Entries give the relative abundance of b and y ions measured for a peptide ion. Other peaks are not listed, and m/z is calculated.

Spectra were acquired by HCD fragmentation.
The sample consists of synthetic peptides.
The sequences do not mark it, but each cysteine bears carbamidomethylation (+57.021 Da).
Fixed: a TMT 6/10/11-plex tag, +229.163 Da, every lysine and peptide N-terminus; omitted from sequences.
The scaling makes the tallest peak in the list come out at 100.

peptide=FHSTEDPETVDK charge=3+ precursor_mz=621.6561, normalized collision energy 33
Peak: 301.168 / 4 b(3)^2
Peak: 351.692 / 6 b(4)^2
Peak: 376.276 / 48 y(1)
Peak: 377.239 / 4 b(1)
Peak: 416.214 / 12 b(5)^2
Peak: 459.261 / 23 y(6)^2
Peak: 473.727 / 100 b(6)^2
Peak: 491.303 / 80 y(2)
Peak: 514.298 / 15 b(2)
Peak: 522.253 / 14 b(7)^2
Peak: 586.775 / 22 b(8)^2
Peak: 590.371 / 41 y(3)
Peak: 601.330 / 7 b(3)
Peak: 637.299 / 6 b(9)^2
Peak: 691.419 / 55 y(4)
Peak: 702.377 / 6 b(4)
Peak: 831.420 / 12 b(5)
Peak: 917.514 / 21 y(6)
Peak: 946.447 / 60 b(6)

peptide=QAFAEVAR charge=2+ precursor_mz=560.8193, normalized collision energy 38
Peak: 175.119 / 100 y(1)
Peak: 246.156 / 9 y(2)
Peak: 345.224 / 47 y(3)
Peak: 358.229 / 48 b(1)
Peak: 429.266 / 30 b(2)
Peak: 474.267 / 5 y(4)
Peak: 545.304 / 10 y(5)
Peak: 576.334 / 34 b(3)
Peak: 647.371 / 40 b(4)
Peak: 692.373 / 15 y(6)
Peak: 763.410 / 36 y(7)
Peak: 776.414 / 91 b(5)
Peak: 875.482 / 24 b(6)
Peak: 946.520 / 16 b(7)

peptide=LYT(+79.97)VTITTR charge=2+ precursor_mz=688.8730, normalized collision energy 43
Peak: 175.119 / 100 y(1)
Peak: 276.167 / 21 y(2)
Peak: 343.254 / 95 b(1)
Peak: 377.214 / 20 y(3)
Peak: 490.298 / 15 y(4)
Peak: 506.318 / 30 b(2)
Peak: 591.346 / 19 y(5)
Peak: 690.414 / 20 y(6)

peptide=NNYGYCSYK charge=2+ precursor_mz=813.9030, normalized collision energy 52
Peak: 344.213 / 100 b(1)
Peak: 376.276 / 24 y(1)
Peak: 458.256 / 45 b(2)
Peak: 539.339 / 6 y(2)
Peak: 621.319 / 12 b(3)
Peak: 626.371 / 4 y(3)
Peak: 678.341 / 13 b(4)
Peak: 786.402 / 1 y(4)
Peak: 841.404 / 2 b(5)

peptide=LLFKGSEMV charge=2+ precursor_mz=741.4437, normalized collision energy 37
Peak: 249.127 / 5 y(2)
Peak: 343.254 / 83 b(1)
Peak: 456.338 / 49 b(2)
Peak: 480.836 / 28 b(4)^2
Peak: 509.347 / 14 b(5)^2
Peak: 552.863 / 25 b(6)^2
Peak: 617.384 / 100 b(7)^2
Peak: 682.904 / 31 b(8)^2
Peak: 879.481 / 18 y(6)
Peak: 960.665 / 2 b(4)
Peak: 1017.686 / 1 b(5)
Peak: 1026.549 / 21 y(7)
Peak: 1139.633 / 26 y(8)
Peak: 1233.761 / 1 b(7)